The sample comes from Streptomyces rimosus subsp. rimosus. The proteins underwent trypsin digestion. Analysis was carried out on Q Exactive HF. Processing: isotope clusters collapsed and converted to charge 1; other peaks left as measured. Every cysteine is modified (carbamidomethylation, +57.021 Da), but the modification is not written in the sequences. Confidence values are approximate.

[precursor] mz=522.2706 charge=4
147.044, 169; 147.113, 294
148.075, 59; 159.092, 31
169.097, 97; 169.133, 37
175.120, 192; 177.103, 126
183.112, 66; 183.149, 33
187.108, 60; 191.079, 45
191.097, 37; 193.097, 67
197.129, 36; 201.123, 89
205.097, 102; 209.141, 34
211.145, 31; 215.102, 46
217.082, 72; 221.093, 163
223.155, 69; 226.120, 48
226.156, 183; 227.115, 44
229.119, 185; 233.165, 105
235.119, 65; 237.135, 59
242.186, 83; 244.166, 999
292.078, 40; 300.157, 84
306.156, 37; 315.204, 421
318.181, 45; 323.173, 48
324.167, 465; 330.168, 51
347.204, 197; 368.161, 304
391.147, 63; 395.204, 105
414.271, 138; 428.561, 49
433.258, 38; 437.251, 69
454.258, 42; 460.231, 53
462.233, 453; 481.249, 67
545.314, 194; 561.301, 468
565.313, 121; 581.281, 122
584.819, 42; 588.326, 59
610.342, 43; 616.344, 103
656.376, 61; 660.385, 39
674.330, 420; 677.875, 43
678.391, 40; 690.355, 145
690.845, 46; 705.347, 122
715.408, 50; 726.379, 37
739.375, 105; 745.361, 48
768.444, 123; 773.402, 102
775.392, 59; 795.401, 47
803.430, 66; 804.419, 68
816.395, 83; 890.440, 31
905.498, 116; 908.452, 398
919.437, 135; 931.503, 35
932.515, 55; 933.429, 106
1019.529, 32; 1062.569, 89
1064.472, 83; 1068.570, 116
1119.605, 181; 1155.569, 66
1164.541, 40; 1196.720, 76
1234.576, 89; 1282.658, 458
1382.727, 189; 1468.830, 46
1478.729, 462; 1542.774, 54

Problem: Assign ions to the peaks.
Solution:
m/z 147.11: y1
m/z 244.17: y2
m/z 315.20: y3
m/z 414.27: y4
m/z 545.31: y5
m/z 705.35: y6
m/z 804.42: y7
m/z 919.44: y8
m/z 460.23: y8++
m/z 1155.57: y10
m/z 690.85: y12++
m/z 739.38: y13++
m/z 221.09: b2
m/z 368.16: b3
m/z 481.25: b4
m/z 931.50: b8
m/z 1068.57: b9
m/z 1282.66: b11
m/z 226.16: y2-H2O
m/z 193.10: a2
m/z 318.18: int. GFI
m/z 323.17: int. PPQ
m/z 391.15: int. VCM
m/z 674.33: int. PPQHVD

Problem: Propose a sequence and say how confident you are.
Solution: YGFIKPPQHVDVCMVAPK [high]

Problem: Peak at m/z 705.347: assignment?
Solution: The peak at m/z 705.347 comes from y6, that is, the last 6 residues (CMVAPK), charge 1+.

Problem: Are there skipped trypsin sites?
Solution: None.